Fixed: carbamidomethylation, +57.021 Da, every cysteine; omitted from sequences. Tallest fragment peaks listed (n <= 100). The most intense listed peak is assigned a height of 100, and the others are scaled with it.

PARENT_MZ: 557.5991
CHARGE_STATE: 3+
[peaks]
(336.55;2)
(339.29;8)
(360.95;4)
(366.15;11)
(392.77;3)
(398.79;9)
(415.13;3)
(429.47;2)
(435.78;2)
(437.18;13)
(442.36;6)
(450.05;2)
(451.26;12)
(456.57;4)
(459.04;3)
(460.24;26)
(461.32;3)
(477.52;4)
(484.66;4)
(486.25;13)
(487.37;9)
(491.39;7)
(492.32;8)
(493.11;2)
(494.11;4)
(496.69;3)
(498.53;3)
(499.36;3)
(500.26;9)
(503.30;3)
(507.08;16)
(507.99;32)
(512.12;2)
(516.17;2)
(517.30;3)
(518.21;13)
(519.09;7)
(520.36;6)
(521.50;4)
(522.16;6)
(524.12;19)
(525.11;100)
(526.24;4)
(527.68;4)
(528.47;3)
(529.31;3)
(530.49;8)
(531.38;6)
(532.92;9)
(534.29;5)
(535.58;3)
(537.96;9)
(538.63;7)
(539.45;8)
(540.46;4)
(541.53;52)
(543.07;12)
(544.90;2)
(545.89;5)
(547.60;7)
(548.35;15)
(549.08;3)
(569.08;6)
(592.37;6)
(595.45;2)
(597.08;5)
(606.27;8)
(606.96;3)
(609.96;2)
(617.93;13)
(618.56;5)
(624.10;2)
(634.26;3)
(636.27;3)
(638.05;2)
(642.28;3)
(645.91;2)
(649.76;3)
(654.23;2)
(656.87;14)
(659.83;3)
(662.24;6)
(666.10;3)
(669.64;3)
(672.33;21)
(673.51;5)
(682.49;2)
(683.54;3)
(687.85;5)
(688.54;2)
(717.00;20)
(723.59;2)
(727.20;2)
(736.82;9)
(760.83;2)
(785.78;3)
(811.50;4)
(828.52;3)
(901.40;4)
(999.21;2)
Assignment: TPGT[Phospho]PKS[Phospho]GILVPSEK [good]; alternatively T[Phospho]PGTPKS[Phospho]GILVPSEK [speculative]
The peaks do not settle the modification site.
Formula: C67H117N17O28P2; Explained intensity: 38%; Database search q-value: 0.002; Taxon: Mus musculus; Observed mass: 1669.775 Da
What each peak is for the leading candidate: 366.15: b7-H3PO4++, 437.18: b4, 451.26: b9-H3PO4++, 460.24: y4, 461.32: y4 isotope, 500.26: b9++, 507.99: b10-H3PO4++, 524.12: y14+++, 525.11: p-H3PO4+++, 534.29: b5, 617.93: y11++, 662.24: b6, 672.33: y6, 673.51: y6 isotope, 736.82: y13++, 901.40: b9-H3PO4

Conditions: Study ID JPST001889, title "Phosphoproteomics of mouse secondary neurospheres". The sample is from Mus musculus. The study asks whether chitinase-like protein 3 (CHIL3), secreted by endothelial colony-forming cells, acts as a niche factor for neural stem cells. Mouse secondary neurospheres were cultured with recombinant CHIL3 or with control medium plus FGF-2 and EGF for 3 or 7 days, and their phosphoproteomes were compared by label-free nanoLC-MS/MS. Protein digestion was performed with trypsin. Instrument: LTQ Orbitrap. MS2 resolution: low (0.5 m/z tolerance).